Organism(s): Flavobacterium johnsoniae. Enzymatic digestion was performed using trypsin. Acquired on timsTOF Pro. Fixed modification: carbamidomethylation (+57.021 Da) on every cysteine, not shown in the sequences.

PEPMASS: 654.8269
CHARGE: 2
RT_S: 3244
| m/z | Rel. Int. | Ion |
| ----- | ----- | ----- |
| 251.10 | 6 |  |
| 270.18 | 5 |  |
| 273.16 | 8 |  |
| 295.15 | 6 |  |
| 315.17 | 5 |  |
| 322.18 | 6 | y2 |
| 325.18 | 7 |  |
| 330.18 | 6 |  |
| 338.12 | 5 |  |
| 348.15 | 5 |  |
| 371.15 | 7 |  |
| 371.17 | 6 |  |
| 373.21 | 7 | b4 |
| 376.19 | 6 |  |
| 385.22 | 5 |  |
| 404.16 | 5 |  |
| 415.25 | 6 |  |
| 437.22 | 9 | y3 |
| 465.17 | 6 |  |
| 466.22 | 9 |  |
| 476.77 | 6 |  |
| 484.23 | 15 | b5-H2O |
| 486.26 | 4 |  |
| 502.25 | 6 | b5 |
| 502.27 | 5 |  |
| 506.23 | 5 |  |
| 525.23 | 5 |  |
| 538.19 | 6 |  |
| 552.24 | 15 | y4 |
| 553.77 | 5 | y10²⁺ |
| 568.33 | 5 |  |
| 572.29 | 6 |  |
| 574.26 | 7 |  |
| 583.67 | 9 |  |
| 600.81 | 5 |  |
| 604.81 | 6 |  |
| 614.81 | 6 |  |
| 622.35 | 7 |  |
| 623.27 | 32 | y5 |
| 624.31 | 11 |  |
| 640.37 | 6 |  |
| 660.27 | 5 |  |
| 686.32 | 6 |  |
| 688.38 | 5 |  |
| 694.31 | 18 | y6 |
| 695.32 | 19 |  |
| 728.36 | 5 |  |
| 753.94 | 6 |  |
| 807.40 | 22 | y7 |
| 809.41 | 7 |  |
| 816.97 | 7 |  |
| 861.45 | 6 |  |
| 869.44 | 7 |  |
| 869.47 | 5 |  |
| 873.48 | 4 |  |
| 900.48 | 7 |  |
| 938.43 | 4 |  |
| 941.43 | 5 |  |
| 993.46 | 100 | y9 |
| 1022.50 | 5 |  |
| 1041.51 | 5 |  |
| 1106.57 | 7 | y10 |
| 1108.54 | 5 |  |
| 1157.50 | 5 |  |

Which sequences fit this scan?
1. TTIGEIAAN(+0.98)DFR 0.98

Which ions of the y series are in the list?
y2, y3, y4, y5, y6, y7, y9 and y10.